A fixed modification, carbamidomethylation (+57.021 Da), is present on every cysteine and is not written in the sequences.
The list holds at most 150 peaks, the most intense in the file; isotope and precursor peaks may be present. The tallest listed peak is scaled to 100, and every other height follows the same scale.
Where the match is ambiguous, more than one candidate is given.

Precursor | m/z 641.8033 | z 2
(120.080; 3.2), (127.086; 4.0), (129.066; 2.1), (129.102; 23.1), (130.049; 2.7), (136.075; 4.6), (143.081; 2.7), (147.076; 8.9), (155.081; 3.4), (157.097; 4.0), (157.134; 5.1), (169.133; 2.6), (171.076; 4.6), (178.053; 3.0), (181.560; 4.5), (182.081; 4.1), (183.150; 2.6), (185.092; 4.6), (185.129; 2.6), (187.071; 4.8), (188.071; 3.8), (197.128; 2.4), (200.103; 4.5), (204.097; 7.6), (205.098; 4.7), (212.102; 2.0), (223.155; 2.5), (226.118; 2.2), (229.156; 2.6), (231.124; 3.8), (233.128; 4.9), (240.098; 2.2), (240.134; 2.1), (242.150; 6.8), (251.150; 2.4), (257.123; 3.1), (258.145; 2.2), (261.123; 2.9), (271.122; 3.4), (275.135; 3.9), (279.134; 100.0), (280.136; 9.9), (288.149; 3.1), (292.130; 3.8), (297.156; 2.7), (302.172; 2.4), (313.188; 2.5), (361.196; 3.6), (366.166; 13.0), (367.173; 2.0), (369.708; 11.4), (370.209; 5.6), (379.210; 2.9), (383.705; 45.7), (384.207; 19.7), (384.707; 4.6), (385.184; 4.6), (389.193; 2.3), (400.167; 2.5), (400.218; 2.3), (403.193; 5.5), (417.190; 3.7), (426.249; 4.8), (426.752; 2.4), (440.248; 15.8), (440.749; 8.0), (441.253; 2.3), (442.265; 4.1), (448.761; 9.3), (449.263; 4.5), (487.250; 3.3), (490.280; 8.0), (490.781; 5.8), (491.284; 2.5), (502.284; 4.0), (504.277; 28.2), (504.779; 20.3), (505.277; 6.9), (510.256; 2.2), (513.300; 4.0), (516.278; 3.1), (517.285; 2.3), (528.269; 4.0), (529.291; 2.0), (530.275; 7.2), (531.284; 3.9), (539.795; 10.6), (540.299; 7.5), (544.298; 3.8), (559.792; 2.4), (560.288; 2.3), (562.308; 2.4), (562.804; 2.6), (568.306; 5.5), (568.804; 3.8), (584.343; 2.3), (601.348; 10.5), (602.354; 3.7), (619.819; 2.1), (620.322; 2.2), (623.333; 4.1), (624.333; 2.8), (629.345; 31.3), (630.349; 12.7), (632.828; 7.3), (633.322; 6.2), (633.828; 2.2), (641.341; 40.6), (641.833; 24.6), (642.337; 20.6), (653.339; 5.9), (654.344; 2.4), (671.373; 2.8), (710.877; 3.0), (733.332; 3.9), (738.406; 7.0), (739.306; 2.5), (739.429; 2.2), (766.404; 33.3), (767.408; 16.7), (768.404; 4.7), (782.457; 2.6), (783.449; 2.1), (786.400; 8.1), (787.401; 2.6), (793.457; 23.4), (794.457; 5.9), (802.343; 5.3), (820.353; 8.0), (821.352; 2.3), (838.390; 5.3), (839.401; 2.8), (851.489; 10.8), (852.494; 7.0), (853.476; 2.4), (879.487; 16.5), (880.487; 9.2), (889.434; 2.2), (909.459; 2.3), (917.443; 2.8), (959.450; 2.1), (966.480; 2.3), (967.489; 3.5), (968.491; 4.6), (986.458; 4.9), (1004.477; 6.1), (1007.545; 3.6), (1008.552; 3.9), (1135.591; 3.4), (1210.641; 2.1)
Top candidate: AIKEAASDMSPY, probability 0.99
PTMs: none; Elemental formula: C55H87N13O20S; Monoisotopic mass: 1281.5911 Da; Order taken from the database: A1-I2, K3-E4
Fragment assignments:
- y1, 182.081
- y2, 279.134
- y3, 366.166
- b2, 185.129
- b4, 442.265
- b5, 513.300
- b6, 584.343
- b7, 671.373
- b8, 786.400
- b9, 917.443
- b10, 1004.477
- y2-H2O, 261.123
- b10-H2O, 986.458
- a2, 157.134
- internal KEAA, 400.218
- imm Y, 136.075
- y2 M+1, 280.136
- y3 M+1, 367.173
- b8 M+1, 787.401

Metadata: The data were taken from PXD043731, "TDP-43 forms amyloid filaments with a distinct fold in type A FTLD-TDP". Source organism: Homo sapiens. Protein digestion was performed with chymotrypsin. Fragmentation: HCD; instrument: Orbitrap Eclipse.